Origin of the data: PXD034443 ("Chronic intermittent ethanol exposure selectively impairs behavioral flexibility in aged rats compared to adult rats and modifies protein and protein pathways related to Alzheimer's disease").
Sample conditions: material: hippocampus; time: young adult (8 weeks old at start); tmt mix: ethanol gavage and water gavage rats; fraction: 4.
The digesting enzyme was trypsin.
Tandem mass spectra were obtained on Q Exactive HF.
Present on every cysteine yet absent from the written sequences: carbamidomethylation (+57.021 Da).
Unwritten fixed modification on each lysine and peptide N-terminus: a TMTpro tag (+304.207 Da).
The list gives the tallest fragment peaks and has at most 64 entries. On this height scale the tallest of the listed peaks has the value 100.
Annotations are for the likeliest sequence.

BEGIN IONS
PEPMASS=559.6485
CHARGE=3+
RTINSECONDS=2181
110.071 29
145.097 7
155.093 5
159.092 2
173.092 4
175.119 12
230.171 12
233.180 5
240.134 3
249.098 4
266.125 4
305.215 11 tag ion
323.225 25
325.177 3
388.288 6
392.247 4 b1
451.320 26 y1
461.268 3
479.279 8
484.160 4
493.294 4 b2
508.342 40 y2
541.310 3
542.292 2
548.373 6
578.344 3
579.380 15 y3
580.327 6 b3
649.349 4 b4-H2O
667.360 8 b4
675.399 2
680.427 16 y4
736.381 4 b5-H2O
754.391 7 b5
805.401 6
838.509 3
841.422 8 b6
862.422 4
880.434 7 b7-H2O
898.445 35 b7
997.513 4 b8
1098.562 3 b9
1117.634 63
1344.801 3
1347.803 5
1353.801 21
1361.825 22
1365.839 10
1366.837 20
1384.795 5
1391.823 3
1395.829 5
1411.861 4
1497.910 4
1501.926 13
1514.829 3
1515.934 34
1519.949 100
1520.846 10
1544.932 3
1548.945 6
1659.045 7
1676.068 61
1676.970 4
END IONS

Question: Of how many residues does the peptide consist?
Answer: 12 amino acid residues.

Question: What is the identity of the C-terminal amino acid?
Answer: The residue is lysine (K).

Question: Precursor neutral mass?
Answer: From (m/z − 1.00728) × 3 we get 1675.924 Da.

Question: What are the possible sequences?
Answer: STSSSSGVTAGK
Match confidence: 99%
Other candidates: none close

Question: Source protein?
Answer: MICOS complex subunit Mic60 (Immt, Q3KR86), residues 34 to 45.

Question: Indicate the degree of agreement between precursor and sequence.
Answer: A theoretical m/z of 559.6485 puts the error at -0.1 ppm.

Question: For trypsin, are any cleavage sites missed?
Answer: No missed cleavages.